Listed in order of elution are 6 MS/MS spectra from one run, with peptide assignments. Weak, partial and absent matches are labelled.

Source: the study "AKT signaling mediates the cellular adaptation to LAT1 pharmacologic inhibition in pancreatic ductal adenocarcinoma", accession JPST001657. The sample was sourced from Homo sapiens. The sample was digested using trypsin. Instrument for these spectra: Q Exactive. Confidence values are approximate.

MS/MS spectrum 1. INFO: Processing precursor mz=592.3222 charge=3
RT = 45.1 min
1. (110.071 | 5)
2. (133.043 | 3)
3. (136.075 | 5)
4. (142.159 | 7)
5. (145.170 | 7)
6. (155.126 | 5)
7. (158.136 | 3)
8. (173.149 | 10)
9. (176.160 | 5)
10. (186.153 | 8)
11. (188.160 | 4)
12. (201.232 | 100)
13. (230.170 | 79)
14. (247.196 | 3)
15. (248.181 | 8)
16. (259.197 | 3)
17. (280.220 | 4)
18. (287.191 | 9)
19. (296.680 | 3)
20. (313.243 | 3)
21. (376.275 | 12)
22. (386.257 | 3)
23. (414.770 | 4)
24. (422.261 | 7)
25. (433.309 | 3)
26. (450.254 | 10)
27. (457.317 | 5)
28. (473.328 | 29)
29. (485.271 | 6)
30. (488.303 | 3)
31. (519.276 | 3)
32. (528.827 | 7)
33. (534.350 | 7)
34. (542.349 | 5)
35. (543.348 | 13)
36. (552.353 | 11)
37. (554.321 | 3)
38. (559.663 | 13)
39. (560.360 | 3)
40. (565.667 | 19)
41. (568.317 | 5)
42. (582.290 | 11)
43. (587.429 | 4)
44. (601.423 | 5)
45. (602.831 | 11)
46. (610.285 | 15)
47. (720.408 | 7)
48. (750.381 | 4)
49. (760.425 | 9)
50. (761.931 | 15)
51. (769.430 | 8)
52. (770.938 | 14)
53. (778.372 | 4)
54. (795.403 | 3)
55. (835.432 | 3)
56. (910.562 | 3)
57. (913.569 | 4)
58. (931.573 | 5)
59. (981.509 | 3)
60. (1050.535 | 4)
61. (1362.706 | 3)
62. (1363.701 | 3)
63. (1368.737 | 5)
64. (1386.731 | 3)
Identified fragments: 376.275 is y1 +K(tmt), 473.328 is y2 +P, 287.191 is b1 +(tmt)-G, 450.254 is b2 +Y, 610.285 is b3 +C(cam), 778.372 is b5 +PA, 568.317 is b6^2 +K(tmt), 542.349 is y3-98, 534.350 is y6-98^2, 602.831 is b7-98^2, 259.197 is a1, 422.261 is a2, 582.290 is a3, 750.381 is a5, 559.663 is precursor-98^3, 133.043 is C(cam) immonium, 136.075 is Y immonium, 230.170 is intact tag
Best match: (tmt)-GYC(cam)PAK(tmt)S(ph)PK(tmt), 99%
Elemental formula: C68[13C]12H131N15[15N]3O22PS
Precursor error: -0.5 ppm
Share of listed intensity explained: 40%
Protein: AF4/FMR2 family member 1 (AFF1, P51825)
Order taken from the database: P4-A5

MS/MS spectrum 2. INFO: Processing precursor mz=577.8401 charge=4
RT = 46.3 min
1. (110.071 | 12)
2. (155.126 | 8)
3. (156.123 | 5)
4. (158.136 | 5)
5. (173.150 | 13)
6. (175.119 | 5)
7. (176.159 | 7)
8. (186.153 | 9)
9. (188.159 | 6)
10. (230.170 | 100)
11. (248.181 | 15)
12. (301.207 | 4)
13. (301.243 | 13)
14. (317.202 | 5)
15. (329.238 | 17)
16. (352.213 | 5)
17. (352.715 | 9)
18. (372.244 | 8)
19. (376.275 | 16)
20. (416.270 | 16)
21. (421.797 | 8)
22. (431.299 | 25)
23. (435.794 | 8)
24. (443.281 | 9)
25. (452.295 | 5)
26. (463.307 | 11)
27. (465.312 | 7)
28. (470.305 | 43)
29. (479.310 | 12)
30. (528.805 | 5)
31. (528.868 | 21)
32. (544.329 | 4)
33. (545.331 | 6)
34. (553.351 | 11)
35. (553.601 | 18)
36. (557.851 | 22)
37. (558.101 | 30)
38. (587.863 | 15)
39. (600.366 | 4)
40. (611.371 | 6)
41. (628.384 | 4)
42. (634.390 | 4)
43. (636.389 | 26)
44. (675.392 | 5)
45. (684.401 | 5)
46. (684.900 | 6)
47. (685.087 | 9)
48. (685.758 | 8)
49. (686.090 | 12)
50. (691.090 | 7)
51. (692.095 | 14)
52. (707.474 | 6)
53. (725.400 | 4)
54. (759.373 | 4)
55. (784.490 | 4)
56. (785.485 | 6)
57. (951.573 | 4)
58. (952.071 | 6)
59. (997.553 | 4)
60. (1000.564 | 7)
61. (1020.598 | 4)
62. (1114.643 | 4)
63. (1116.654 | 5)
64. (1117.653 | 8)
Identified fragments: 376.275 is y1 +K(tmt), 431.299 is y3^2 +QK(tmt), 587.863 is y6^2 +PTD, 636.389 is y7^2 +P, 329.238 is b1 +(tmt)-V, 416.270 is b2 +S, 435.794 is b4^2 +PK(tmt), 470.305 is b5-98^2, 675.392 is b9-98^2, 301.243 is a1, 553.351 is precursor-98^4, 230.170 is intact tag, 553.601 is precursor-98^4 13C
Best match: (tmt)-VSPK(tmt)S(ph)PPTDQK(tmt)K(tmt), 99%
Elemental formula: C89[13C]16H179N20[15N]4O30P
Precursor error: -2.7 ppm
Share of listed intensity explained: 44%
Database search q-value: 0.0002
Protein: Uncharacterized protein KIAA1671 (KIAA1671, Q9BY89)
Order taken from the database: P3-K4, P7-D9, Q10-K11

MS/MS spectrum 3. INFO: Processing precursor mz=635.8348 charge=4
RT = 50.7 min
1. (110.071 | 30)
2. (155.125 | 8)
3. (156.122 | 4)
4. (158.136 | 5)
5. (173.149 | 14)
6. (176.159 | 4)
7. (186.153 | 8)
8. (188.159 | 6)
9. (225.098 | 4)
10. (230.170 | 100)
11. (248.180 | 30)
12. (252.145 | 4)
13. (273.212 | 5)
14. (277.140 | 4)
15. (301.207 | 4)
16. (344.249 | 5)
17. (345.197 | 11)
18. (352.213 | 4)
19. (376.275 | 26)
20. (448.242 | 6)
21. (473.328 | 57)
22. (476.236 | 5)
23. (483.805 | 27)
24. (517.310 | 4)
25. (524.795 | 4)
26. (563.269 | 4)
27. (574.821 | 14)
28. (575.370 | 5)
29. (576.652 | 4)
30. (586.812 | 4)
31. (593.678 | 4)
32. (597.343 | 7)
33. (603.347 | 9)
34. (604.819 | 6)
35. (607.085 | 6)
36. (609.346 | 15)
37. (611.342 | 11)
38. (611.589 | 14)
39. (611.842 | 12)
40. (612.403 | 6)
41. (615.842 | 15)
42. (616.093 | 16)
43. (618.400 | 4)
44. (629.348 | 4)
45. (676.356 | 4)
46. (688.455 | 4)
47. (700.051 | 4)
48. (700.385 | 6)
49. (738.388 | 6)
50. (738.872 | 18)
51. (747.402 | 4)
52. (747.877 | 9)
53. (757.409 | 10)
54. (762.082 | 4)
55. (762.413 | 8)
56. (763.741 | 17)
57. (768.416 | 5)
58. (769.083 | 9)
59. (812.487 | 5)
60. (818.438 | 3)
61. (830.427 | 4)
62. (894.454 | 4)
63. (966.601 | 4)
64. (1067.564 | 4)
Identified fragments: 376.275 is y1 +K(tmt), 473.328 is y2 +P, 966.601 is y6, 483.805 is y6^2, 345.197 is b1 +(tmt)-D, 476.236 is b2 +M, 563.269 is b3 +S, 676.356 is b4 +L, 517.310 is b5^2 +K(tmt), 574.821 is b6^2 +D, 612.403 is y3-17, 738.872 is b10-98^2, 448.242 is a2, 611.342 is precursor-98^4, 110.071 is H immonium, 230.170 is intact tag, 611.589 is precursor-98^4 13C, 611.842 is precursor-98^4 13C2
Best match: (tmt)-DMSLK(tmt)DS(ph)GSDLSHRPK(tmt), 55%; (tmt)-DMSLK(tmt)DSGS(ph)DLSHRPK(tmt), 45%
Localization is not certain.
Protein: Histone acetyltransferase KAT7 (KAT7, O95251)

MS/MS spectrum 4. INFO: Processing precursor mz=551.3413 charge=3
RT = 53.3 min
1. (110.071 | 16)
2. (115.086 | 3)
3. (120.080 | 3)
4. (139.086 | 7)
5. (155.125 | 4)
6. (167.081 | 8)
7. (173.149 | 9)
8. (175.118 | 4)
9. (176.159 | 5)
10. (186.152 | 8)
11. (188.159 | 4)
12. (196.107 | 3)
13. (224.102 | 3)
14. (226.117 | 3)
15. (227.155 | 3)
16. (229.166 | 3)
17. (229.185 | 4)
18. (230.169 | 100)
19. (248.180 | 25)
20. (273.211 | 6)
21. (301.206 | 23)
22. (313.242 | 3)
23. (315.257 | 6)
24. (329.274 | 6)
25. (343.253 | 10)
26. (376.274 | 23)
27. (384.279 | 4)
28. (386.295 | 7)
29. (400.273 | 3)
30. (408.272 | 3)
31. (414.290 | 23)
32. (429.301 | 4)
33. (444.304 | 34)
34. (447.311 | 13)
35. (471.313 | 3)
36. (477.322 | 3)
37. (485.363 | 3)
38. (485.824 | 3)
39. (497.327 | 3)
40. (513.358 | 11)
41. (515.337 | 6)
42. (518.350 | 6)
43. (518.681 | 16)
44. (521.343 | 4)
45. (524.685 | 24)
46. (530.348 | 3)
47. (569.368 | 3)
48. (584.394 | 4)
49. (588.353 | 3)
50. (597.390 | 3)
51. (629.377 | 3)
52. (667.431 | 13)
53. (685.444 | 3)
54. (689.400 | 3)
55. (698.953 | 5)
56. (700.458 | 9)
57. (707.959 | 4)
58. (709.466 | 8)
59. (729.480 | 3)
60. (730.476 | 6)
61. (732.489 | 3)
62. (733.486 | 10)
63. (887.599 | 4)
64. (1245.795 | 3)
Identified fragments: 376.274 is y1 +K(tmt), 887.599 is y4 +PGK(tmt), 444.304 is y4^2, 301.206 is b1 +(tmt)-A, 414.290 is b2 +L, 513.358 is b3 +V, 584.394 is b4 +A, 485.824 is y5-98^2, 521.343 is y6-98^2, 667.431 is b5-98, 273.211 is a1, 386.295 is a2, 485.363 is a3, 518.681 is precursor-98^3, 230.169 is intact tag
Best match: (tmt)-ALVAT(ph)PGK(tmt)K(tmt), 99%
Elemental formula: C64[13C]12H134N14[15N]3O20P
Precursor error: -1.3 ppm
Share of listed intensity explained: 49%
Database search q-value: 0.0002
Protein: Nucleolin (NCL, P19338)
Order taken from the database: P6-K8

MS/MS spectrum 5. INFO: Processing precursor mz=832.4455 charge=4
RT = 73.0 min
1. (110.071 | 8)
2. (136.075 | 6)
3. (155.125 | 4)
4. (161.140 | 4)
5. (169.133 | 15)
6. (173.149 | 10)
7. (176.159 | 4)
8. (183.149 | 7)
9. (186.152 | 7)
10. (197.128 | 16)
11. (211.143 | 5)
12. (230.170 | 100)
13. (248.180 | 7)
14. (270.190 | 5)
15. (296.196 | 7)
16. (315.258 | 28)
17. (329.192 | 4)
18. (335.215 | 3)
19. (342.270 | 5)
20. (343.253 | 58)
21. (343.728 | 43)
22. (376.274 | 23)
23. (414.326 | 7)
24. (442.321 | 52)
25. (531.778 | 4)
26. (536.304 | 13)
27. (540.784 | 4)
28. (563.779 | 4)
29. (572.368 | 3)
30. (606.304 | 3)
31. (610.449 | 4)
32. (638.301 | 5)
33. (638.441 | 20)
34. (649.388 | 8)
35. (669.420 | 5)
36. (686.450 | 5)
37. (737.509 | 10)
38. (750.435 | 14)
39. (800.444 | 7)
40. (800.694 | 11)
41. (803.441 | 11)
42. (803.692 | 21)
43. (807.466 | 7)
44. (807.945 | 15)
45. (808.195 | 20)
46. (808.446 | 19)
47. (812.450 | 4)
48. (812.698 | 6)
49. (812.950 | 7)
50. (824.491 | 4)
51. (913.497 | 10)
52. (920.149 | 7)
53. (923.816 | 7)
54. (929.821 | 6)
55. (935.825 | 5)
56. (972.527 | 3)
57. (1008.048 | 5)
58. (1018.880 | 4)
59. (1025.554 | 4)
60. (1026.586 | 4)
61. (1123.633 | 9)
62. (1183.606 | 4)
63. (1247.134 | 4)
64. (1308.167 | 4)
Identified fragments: 376.274 is y1 +K(tmt), 686.450 is y4 +PGR, 343.728 is y4^2, 343.253 is b1 +(tmt)-I, 442.321 is b2 +V, 638.441 is b4 +PV, 737.509 is b5 +V, 972.527 is b13^2, 1008.048 is b14^2 +A, 572.368 is y3-17, 669.420 is y4-17, 335.215 is y4-17^2, 315.258 is a1, 414.326 is a2, 610.449 is a4, 807.945 is precursor-98^4, 296.196 is int(VPV), 230.170 is intact tag, 808.195 is precursor-98^4 13C, 808.446 is precursor-98^4 13C2
Best match: (tmt)-IVPVVSQSEC(cam)K(tmt)EEALQMSS(ph)PGRK(tmt), 70%; (tmt)-IVPVVSQSEC(cam)K(tmt)EEALQMS(ph)SPGRK(tmt), 15%
Localization is not certain.
Protein: Putative Polycomb group protein ASXL2 (ASXL2, Q76L83)

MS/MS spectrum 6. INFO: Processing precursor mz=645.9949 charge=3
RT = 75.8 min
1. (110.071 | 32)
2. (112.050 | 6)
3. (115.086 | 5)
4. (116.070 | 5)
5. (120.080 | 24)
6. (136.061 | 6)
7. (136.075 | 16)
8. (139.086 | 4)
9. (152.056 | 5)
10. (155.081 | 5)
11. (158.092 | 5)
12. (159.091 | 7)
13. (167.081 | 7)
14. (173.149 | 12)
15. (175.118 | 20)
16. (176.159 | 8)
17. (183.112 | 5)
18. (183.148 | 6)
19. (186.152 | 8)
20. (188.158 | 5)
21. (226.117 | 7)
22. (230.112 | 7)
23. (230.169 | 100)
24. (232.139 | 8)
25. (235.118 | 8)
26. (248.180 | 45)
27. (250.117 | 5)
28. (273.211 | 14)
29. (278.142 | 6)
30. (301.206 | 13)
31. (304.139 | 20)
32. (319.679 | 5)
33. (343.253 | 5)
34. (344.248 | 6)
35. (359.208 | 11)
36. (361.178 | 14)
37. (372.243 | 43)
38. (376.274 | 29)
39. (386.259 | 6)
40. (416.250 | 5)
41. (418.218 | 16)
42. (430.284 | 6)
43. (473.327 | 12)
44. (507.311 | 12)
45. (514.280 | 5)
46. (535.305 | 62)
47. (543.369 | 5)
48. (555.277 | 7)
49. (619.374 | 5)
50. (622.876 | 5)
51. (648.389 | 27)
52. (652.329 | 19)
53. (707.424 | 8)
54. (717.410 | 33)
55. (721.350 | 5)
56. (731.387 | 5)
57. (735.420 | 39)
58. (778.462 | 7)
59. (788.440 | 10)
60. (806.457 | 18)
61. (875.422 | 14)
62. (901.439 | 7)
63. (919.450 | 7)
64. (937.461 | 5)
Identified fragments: 175.118 is y1 +R, 232.139 is y2 +G, 418.218 is y3 +W, 555.277 is y4 +H, 278.142 is y4^2, 652.329 is y5 +P, 301.206 is b1 +(tmt)-A, 372.243 is b2 +A, 535.305 is b3 +Y, 648.389 is b4 +I, 735.420 is b5 +S, 806.457 is b6 +A, 158.092 is y1-17, 721.350 is y6-98, 361.178 is y6-98^2, 919.450 is y8-98, 717.410 is b5-18, 788.440 is b6-18, 273.211 is a1, 344.248 is a2, 507.311 is a3, 707.424 is a5, 778.462 is a6, 235.118 is int(PH), 110.071 is H immonium, 136.075 is Y immonium, 159.091 is W immonium, 230.169 is intact tag
Best match: (tmt)-AAYISALPTS(ph)PHWGR, 98%
Elemental formula: C83[13C]4H132N22[15N]O25P
Precursor error: +1.1 ppm
Share of listed intensity explained: 63%
Protein: Ubiquitin carboxyl-terminal hydrolase 35 (USP35, Q9P2H5)
Order taken from the database: L7-S10